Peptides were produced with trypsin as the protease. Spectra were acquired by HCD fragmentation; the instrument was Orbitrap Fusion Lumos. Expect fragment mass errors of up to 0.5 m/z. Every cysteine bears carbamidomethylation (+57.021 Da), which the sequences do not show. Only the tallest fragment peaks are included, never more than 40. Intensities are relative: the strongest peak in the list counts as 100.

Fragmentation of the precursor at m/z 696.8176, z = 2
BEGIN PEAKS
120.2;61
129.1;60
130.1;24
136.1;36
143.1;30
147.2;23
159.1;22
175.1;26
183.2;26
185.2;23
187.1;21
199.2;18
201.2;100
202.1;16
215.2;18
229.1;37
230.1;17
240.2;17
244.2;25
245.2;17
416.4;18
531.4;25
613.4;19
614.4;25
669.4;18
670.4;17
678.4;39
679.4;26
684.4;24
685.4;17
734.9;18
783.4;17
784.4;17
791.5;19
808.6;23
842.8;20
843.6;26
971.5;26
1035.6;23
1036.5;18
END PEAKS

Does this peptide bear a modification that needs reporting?
Yes, it bears oxidation on M7.

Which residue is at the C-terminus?
The residue is arginine (R).

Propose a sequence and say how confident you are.
DLEDEIM[+15.9949]DLQR, 0.99

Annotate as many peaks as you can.
175.1: y1+, 416.4: y3+, 531.4: y4+, 678.4: y5+, 791.5: y6+, 1035.6: y8+, 229.1: b2+, 201.2: a2+, 1036.5: y8+ isotope

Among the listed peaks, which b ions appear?
b2.

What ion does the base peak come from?
m/z 201.2 represents a2+, namely the first 2 residues (DL), charge 1+, minus CO.

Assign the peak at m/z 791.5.
Ion y6+ is the peak at m/z 791.5: the last 6 residues (IMDLQR), charge 1+.